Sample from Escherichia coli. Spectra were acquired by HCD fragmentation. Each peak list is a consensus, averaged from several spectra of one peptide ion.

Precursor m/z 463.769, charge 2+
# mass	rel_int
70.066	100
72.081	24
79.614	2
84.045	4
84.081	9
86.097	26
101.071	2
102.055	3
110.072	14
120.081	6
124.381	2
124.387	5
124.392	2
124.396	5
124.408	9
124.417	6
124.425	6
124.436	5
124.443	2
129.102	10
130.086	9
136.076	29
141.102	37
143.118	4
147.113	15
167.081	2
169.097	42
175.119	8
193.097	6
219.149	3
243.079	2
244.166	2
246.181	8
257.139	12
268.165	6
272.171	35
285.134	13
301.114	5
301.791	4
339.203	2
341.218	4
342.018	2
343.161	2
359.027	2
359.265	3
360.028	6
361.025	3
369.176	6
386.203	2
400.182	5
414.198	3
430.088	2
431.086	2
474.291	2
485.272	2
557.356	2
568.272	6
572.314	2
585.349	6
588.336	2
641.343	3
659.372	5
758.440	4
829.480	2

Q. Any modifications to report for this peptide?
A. No reportable modification.

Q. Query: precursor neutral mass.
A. 925.523 Da [(m/z − 1.00728) × 2].

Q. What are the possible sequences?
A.
* PAVANDIVK (0.99)

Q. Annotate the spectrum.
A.
ion	m/z
y1	147.113
y2	246.181
y3	359.265
y4	474.291
y5	588.336
y6	659.372
y7	758.440
y8	829.480
b2	169.097
b3	268.165
b4	339.203
b6	568.272
y1-18	129.102
y1-17	130.086
a2	141.102
internal-AND	301.114
internal-NDI	343.161
internal-VAND	400.182
internal-ANDI	414.198
imm. P	70.066
imm. V	72.081
imm. K-17	84.081
imm. L/I	86.097